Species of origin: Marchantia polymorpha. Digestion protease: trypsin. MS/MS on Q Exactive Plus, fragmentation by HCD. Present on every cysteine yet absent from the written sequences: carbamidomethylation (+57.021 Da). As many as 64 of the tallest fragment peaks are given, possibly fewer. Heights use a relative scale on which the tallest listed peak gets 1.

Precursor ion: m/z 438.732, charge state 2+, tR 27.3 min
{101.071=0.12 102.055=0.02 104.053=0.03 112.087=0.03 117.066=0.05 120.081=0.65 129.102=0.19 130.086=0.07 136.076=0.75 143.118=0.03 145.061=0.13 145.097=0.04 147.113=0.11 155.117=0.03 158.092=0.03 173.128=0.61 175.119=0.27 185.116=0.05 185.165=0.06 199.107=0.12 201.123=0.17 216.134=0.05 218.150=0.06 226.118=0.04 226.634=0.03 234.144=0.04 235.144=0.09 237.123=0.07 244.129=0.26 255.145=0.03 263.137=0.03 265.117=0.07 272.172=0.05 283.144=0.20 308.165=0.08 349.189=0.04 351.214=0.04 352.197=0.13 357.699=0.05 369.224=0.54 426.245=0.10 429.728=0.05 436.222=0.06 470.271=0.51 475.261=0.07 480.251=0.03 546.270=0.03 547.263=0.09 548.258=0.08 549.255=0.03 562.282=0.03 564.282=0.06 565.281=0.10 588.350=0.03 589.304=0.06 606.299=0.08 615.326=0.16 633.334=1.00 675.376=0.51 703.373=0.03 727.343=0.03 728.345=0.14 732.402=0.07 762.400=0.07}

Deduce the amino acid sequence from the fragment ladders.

The precursor appears at m/z 438.732 with charge 2+; its neutral mass is 875.449 Da.

The y ladder begins at 19.018 (water plus a proton) and is read from the C-terminus:
y1 175.119: +156.101 = R
y2 272.172: +97.053 = P
y3 369.224: +97.052 = P
y4 470.271: +101.047 = T
y5 633.334: +163.063 = Y
y6 732.402: +99.068 = V
The last y ion falls 144.05 short of MH+, which corresponds to tentatively G + S, order unknown

b-ion ladder, read starting at the N-terminus, from a single proton (1.007):
b2 145.061: +144.054 = tentatively G + S, order unknown
b3 244.129: +99.068 = V

These singly charged ions give only part of the sequence: {144.054}VYTPPR.

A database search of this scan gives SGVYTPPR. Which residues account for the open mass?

144.054 = SG (calculated 144.053)
The whole peptide comes to 875.450 Da, against 875.449 measured.

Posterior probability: 99%
Peak annotations:
- 112.087: imm(R-NH3)
- 117.066: a2
- 136.076: imm(Y)
- 145.061: b2
- 158.092: y1-NH3
- 175.119: y1
- 199.107: internal TP
- 216.134: a3
- 226.118: b3-H2O
- 226.634: y4-H2O++
- 235.144: internal VY-CO
- 237.123: internal YT-CO
- 244.129: b3
- 255.145: y2-NH3
- 263.137: internal VY
- 265.117: internal YT
- 272.172: y2
- 308.165: y5-H2O++
- 351.214: y3-H2O
- 352.197: y3-NH3
- 357.699: y6-H2O++
- 369.224: y3
- 429.728: parent-H2O++
- 470.271: y4
- 615.326: y5-H2O
- 633.334: y5
- 732.402: y6